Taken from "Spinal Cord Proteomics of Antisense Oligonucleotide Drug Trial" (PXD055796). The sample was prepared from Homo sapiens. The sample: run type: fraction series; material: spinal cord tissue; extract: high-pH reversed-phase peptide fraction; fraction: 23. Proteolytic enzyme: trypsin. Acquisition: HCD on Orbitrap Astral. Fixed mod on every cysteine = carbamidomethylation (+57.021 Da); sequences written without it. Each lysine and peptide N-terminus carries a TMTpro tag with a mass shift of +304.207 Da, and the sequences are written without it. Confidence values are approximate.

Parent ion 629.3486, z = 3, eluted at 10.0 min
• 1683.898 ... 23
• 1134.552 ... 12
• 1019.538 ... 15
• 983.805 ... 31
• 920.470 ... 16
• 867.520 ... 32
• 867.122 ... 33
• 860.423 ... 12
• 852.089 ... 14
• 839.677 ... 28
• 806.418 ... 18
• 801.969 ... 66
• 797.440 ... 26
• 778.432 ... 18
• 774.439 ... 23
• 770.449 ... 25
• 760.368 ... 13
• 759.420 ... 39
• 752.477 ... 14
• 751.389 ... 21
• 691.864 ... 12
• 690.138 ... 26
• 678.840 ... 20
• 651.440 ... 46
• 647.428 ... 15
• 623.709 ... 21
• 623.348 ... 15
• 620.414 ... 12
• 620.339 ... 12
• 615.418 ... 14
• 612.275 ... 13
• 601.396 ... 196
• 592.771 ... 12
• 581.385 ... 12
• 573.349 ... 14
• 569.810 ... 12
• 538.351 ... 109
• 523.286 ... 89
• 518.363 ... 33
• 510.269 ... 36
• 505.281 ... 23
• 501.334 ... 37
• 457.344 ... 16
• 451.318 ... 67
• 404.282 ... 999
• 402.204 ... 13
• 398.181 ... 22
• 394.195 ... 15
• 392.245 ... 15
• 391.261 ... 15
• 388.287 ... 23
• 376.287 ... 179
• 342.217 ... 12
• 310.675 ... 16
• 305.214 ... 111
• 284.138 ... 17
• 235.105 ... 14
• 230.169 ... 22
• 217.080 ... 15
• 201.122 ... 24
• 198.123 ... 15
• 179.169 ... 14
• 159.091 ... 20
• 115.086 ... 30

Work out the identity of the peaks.
451.318 = y1, 538.351 = y2, 651.440 = y3, 752.477 = y4, 867.520 = y5, 392.245 = b1, 523.286 = b2, 620.339 = b3, 806.418 = b4, 920.470 = b5, 1019.538 = b6, 1134.552 = b7, 505.281 = b2-18, 623.348 = prec-18^3, 159.091 = W immonium, 305.214 = whole tag

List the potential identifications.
{"SMPWNVDTLSK": "very strong"}

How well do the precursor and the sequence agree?
Calculated m/z 629.3494 implies an error of -1.3 ppm.

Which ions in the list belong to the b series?
b1, b2, b3, b4, b5, b6 and b7.

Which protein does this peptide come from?
Hsp90 co-chaperone Cdc37 (CDC37, Q16543), residues 111 to 121.